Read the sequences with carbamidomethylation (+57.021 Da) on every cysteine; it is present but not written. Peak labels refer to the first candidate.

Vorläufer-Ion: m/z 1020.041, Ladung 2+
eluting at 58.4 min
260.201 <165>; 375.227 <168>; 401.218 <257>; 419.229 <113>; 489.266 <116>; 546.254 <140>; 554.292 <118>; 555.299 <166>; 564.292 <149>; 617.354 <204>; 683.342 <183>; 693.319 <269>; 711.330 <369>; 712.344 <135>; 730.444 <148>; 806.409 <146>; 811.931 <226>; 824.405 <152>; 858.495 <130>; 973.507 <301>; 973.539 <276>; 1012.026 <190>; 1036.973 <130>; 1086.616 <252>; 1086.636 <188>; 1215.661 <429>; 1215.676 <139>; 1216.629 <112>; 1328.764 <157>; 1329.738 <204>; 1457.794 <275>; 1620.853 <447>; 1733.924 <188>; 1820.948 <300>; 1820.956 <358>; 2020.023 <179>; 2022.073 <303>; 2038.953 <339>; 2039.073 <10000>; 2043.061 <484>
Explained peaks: 260.201 is y2; 375.227 is y3; 489.266 is y4; 617.354 is y5; 730.444 is y6; 858.495 is y7; 973.539 is y8; 1086.616 is y9; 1215.661 is y10; 1328.764 is y11; 1457.794 is y12; 1620.853 is y13; 1733.924 is y14; 1820.956 is y15; 419.229 is b4; 711.330 is b6; 824.405 is b7; 401.218 is b4-H2O; 564.292 is b5-H2O; 693.319 is b6-H2O; 806.409 is b7-H2O; 683.342 is a6; 2039.073 is parent
First choice: AFSLYELELDQIKNDLK
How sure: confident
Runners-up: n/a
Theoretical neutral mass: 2038.0623 Da | Intensity explained: 80% | Cleavages seen: 14 of 16 | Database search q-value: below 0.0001 | Order not fixed by the main ion series: A1-F2, L16-K17

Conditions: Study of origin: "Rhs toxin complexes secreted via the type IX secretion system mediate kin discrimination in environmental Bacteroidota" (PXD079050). Organism: Chryseobacterium nematophagum. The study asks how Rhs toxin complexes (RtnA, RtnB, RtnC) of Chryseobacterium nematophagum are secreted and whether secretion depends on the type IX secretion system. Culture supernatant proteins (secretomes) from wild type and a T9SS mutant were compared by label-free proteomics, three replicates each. The sample: material: culture supernatant (secreted proteins); genotype: wild type; time: overnight culture; extract: TCA precipitation. Proteolytic enzyme: trypsin. MS/MS acquired on timsTOF HT.